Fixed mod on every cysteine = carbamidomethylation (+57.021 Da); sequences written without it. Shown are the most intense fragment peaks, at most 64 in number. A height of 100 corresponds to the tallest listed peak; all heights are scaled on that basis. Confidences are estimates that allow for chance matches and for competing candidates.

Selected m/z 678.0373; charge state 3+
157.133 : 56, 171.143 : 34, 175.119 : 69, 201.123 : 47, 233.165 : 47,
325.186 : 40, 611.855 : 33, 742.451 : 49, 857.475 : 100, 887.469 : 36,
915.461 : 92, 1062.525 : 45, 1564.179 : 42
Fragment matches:
157.133: a2
175.119: y1
742.451: y7
857.475: y8
887.469: a8
915.461: b8
1062.525: b9
Candidates, best first:
  ALQRPDSFFIDLNLGGLR 0.90
Elemental formula: C92H146N26O26
Mass error: -0.0 ppm
Matched intensity: 65%
Bond coverage: 5 of 17
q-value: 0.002
Source protein: Vacuolar protein sorting-associated protein (ASPBRDRAFT_196577, A0A1L9UHF8)
Species: Aspergillus brasiliensis

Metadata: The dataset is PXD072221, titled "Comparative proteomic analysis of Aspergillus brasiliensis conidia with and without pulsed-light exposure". The analysed material came from Aspergillus brasiliensis CBS 101740. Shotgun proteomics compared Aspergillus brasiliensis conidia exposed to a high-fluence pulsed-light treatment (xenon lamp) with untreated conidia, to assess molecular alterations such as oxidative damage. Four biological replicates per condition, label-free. Sample conditions: strain: CBS 101740; material: conidia; treatment: untreated control; dose: 0 J/cm2. The enzyme used for digestion was trypsin. MS used: Q Exactive HF.